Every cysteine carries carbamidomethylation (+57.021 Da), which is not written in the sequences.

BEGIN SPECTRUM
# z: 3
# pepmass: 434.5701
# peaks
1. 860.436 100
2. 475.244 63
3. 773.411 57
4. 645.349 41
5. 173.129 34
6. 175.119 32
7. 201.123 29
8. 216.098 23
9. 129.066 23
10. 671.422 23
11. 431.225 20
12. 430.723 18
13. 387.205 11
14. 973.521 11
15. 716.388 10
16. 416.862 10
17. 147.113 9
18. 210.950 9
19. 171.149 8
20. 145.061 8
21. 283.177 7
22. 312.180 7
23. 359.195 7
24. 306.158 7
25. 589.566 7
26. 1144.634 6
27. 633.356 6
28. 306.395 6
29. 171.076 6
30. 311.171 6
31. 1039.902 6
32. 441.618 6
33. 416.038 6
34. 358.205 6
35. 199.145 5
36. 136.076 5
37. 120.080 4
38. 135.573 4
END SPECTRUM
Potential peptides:
#1 GASLLSGAGIYHR [0.99]
Mass error: -0.2 ppm; Share of listed intensity explained: 77%; Cleavages seen: 10 of 12; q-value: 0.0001; From protein: Uncharacterized protein LOC113498483 isoform X1 (LOC113498483, A0A7E5W108); Residues: 620-632; Taxon: Trichoplusia ni
Annotation:
129.07  b2
136.08  Imm-Y
145.06  internal SG
173.13  internal SL-CO
175.12  y1
201.12  internal SL
216.10  b3
311.17  b4-H2O
312.18  y2
387.21  y7²⁺
430.72  y8²⁺
431.23  y8²⁺ 13C
475.24  y3
645.35  y5
716.39  y6
773.41  y7
860.44  y8
973.52  y9

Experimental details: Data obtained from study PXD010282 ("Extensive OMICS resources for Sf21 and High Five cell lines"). Species in the dataset: Spodoptera frugiperda and Trichoplusia ni. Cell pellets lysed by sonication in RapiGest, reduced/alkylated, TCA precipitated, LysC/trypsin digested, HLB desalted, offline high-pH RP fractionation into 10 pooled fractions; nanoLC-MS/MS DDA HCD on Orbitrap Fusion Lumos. Sample conditions: strain: High Five; material: cells; extract: tryptic peptides, high pH reversed-phase prefractionated; method: MaxQuant Andromeda peak list, HCD FTMS. Peptides were produced with trypsin as the protease. Fragments with a clear isotope pattern were recalculated as singly charged ions.